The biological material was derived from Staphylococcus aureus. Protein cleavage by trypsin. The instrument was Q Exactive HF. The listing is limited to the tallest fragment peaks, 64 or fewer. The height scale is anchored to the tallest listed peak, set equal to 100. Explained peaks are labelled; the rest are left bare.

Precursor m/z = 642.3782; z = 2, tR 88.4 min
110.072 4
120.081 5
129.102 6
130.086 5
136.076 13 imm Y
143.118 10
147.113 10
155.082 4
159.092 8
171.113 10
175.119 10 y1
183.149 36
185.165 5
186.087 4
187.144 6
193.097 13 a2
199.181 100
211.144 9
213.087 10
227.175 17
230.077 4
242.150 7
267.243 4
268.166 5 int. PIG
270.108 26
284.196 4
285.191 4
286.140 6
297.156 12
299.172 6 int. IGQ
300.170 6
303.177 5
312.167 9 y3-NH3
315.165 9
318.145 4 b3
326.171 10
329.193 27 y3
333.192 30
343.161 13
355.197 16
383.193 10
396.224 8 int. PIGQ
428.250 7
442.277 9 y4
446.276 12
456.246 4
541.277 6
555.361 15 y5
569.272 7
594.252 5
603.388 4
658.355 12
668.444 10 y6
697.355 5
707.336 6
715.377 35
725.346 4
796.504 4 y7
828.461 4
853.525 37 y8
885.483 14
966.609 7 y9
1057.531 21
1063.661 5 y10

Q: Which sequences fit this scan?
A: GYPIGQILIPGR
Probability correct: 99%

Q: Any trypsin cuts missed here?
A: No missed sites.